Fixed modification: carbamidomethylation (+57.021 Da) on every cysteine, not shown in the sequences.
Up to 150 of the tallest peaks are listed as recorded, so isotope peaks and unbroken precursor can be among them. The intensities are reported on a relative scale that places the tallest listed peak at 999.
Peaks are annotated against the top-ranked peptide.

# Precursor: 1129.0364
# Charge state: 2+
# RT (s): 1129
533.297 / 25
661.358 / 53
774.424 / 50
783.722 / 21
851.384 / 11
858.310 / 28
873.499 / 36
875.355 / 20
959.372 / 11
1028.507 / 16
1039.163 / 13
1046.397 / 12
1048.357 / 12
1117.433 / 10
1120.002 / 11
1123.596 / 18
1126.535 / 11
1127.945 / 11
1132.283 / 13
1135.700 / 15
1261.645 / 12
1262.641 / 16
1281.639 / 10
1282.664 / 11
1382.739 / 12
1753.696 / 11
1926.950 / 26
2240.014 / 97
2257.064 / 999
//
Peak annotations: 533.30 is y5, 661.36 is y6 +Q, 774.42 is y7 +I, 873.50 is y8 +V, 1123.60 is y10 +SY, 1382.74 is y13 +TSA, 1926.95 is y18, 875.36 is b8, 858.31 is b8-NH3, 959.37 is b9-NH3, 1046.40 is b10-NH3, 1117.43 is b11-NH3, 2257.06 is p
Suggested sequence: SDQSTNNQTSASYVIQSGEIK (0.90)
Modified residues: none; Theoretical neutral mass: 2256.0506 Da; Precursor mass error: +3.4 ppm; Cleavages seen: 7 of 20; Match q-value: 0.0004; Protein: 4-hydroxyphenylpyruvate dioxygenase (P43SY_003425, A0AAD5LL67); Position in protein: 75-95; Measured neutral mass: 2256.058 Da

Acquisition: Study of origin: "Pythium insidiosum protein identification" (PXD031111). Sampled organism(s): Pythium sp. PV So7. The study profiles the secreted/extracellular proteome (secretome) of the human and animal pathogenic oomycete Pythium insidiosum, strain Pi-S, a clinical isolate. Cell-free culture filtrates from cultures grown at ambient (25 °C) and body (37 °C) temperature were analysed in duplicate to find temperature-responsive secreted proteins. Conditions of this sample: strain: Pi-S; material: cell-free culture filtrate; medium: Sabouraud dextrose broth; time: 7 days; treatment: 37 °C (body temperature). Protein cleavage by trypsin. Measurements were performed with Bruker Daltonics micrOTOF series as the instrument.